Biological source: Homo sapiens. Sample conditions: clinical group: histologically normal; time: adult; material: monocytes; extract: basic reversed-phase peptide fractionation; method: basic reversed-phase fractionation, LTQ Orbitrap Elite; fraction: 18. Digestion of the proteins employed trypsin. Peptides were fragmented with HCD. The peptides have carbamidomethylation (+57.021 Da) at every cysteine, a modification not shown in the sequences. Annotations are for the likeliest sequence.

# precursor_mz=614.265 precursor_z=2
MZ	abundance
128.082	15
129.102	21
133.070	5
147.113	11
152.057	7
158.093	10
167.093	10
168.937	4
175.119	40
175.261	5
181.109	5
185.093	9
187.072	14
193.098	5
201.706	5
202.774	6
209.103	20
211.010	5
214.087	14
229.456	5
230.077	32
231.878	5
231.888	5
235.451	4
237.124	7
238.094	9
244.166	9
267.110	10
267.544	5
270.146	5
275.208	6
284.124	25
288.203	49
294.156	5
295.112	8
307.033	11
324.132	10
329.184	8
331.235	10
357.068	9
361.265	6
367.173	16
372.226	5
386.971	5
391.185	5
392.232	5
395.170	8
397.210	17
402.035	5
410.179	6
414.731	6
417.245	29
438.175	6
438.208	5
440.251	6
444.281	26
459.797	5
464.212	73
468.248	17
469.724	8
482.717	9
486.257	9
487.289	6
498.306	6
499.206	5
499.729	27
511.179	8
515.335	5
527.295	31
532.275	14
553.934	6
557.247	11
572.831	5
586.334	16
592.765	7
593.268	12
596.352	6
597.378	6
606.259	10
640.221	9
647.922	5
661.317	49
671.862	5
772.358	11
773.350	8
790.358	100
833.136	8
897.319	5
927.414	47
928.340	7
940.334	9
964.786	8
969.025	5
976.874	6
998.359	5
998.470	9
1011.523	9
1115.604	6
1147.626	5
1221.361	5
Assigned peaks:
  175.119 y1
  288.203 y2
  417.245 y3
  532.275 y4
  661.317 y5
  790.358 y6
  927.414 y7
  464.212 y7++
  998.470 y8
  499.729 y8++
  557.247 y9++
  230.077 b2
  438.175 b4
  940.334 b8
  158.093 y1-NH3
  772.358 y6-H2O
  410.179 a4
  181.109 internal AH-CO
  187.072 internal DA
  209.103 internal AH
  267.110 internal HE
  324.132 internal DAH
  511.179 internal HEED
Call: (carb)-ADAHEEDELR [very strong]
PTMs: carbamylation on the N-terminus
Calculated mass: 1226.5164 Da
Explained intensity: 48%
Bond coverage: 9 of 9
Residues the ladder does not order: none